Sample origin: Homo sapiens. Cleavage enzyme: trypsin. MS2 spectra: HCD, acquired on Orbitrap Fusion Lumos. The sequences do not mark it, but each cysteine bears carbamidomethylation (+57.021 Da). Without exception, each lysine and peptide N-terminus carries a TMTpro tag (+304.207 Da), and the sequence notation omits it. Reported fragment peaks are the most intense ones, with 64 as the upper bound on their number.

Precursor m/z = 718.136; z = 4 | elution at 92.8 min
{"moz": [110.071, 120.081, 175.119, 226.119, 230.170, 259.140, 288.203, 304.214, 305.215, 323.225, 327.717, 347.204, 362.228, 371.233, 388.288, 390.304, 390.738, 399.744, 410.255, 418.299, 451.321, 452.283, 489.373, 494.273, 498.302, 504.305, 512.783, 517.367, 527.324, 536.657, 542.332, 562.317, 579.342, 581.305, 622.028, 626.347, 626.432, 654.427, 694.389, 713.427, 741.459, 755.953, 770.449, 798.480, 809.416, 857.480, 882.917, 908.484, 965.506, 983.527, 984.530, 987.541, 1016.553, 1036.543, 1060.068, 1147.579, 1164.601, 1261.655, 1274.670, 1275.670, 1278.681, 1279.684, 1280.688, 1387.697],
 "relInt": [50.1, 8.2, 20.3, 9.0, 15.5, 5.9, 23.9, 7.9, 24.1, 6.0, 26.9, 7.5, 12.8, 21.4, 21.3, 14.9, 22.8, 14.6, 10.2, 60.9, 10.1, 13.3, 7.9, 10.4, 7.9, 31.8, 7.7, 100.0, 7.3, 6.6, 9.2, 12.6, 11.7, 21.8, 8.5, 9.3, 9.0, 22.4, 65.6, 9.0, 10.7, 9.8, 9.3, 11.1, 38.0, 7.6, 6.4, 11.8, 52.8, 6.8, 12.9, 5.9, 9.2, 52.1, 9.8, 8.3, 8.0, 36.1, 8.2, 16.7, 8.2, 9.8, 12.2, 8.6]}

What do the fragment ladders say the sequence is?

The precursor m/z of 718.136 at charge 4+ translates to a neutral mass of 2868.515 Da.

y-ion ladder, read starting at the C-terminus, from H2O plus a proton (19.018):
y1 175.119: +156.101 = R
y3 347.204: +172.085 = a gap consistent with A + T
y4 494.273: +147.069 = F
y5 581.305: +87.032 = S
y6 694.389: +113.084 = L/I
y7 809.416: +115.027 = D
y8 908.484: +99.068 = V
y9 965.506: +57.022 = G
y10 1036.543: +71.037 = A
y11 1164.601: +128.058 = Q
y12 1261.655: +97.054 = P
The gap from the last y ion to the whole peptide (MH+) is 1607.87, which corresponds to a stretch of undetermined residues

The b-ion series, read from the N-terminus, with a start of 1.007 (one proton):
b1 418.299: +417.292 = L/I with the terminal +304.21
b2 517.367: +99.068 = V
b3 654.427: +137.060 = H
b4 741.459: +87.032 = S
b5 798.480: +57.021 = G

Between the cleavages of b 798.480 and y 1261.655, by the precursor mass: 810.39 = a stretch of undetermined residues

These steps get as far as LVHSG[810.39]PQAGVDLSF[172.085]R, leaving the gaps open. Any L could be I.

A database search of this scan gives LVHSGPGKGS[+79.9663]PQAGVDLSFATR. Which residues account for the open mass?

PGK[+304.2071]GS[+79.9663] accounts for the 810.39 gap (calc. 810.396).
AT accounts for the 172.085 gap (calc. 172.085).
Total: 2868.514 Da calculated, 2868.515 Da from the precursor.

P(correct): 99%
Labelled peaks: 517.367 -> b2; 694.389 -> y6; 418.299 -> b1; 965.506 -> y9; 1036.543 -> y10; 110.071 -> Imm-H; 809.416 -> y7; 1261.655 -> y12; 327.717 -> b3++; 305.215 -> tag ion; 390.738 -> b5-H2O++; 654.427 -> b3; 581.305 -> y5; 371.233 -> b4++; 175.119 -> y1; 390.304 -> a1; 399.744 -> b5++; 362.228 -> b4-H2O++; 908.484 -> y8; 798.480 -> b5; 741.459 -> b4; 494.273 -> y4; 755.953 -> b10-H3PO4++; 626.432 -> a3; 226.119 -> int PQ; 1387.697 -> y14-H3PO4; 1147.579 -> y11-NH3; 120.081 -> Imm-F; 1164.601 -> y11; 489.373 -> a2; 347.204 -> y3; 259.140 -> y2-NH3; 987.541 -> y17-H3PO4++